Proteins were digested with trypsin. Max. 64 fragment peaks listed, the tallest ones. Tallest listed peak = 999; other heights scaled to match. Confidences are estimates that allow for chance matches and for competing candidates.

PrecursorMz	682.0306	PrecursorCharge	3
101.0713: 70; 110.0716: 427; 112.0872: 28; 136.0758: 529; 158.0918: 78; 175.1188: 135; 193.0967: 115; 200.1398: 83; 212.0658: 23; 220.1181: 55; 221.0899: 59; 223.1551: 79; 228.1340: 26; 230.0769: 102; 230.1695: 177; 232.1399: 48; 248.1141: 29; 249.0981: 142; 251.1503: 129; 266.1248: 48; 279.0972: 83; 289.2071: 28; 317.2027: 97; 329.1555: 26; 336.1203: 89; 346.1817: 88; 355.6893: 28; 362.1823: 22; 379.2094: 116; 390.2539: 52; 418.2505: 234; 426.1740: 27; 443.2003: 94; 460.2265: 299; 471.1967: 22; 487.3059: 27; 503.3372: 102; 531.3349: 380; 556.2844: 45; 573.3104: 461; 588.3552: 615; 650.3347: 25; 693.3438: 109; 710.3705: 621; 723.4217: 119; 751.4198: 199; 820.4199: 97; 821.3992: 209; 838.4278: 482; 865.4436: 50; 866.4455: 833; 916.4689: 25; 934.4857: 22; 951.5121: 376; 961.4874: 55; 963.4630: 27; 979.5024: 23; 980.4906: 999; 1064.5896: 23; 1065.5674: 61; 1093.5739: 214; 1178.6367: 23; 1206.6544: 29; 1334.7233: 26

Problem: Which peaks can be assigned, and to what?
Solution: 175.12 (y1) | 232.14 (y2) | 346.18 (y3) | 460.23 (y4) | 573.31 (y5) | 710.37 (y6) | 355.69 (y6++) | 838.43 (y7) | 951.51 (y8) | 1064.59 (y9) | 1178.64 (y10) | 317.20 (b1) | 418.25 (b2) | 531.33 (b3) | 588.36 (b4) | 751.42 (b5) | 866.45 (b6) | 980.49 (b7) | 1093.57 (b8) | 1206.65 (b9) | 1334.72 (b10) | 158.09 (y1-NH3) | 329.16 (y3-NH3) | 443.20 (y4-NH3) | 556.28 (y5-NH3) | 693.34 (y6-NH3) | 821.40 (y7-NH3) | 934.49 (y8-NH3) | 963.46 (b7-NH3) | 289.21 (a1) | 390.25 (a2) | 503.34 (a3) | 723.42 (a5) | 193.10 (internal GY-CO) | 200.14 (internal NI-CO) | 221.09 (internal GY) | 223.16 (internal HL-CO) | 228.13 (internal NI) | 230.08 (internal DN) | 251.15 (internal HL) | 266.12 (internal QH) | 279.10 (internal YD) | 336.12 (internal GYD) | 379.21 (internal IQH) | 101.07 (immonium Q) | 110.07 (immonium H) | 112.09 (immonium R-NH3) | 136.08 (immonium Y) | 230.17 (tag ion)

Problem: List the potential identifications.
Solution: [TMT6plex]-STIGYDNIIQHLNNGR (confident)

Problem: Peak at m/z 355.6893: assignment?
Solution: That peak, m/z 355.6893, is y6++: the last 6 residues (HLNNGR), charge 2+.

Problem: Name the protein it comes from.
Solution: Proline-serine-threonine phosphatase-interacting protein 2 (PSTPIP2, Q9H939), residues 17 to 32.

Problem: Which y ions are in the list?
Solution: y1, y2, y3, y4, y5, y6, y7, y8, y9 and y10.

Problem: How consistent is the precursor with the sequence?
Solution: We calculate m/z 682.0306, so the error is 0.0 ppm.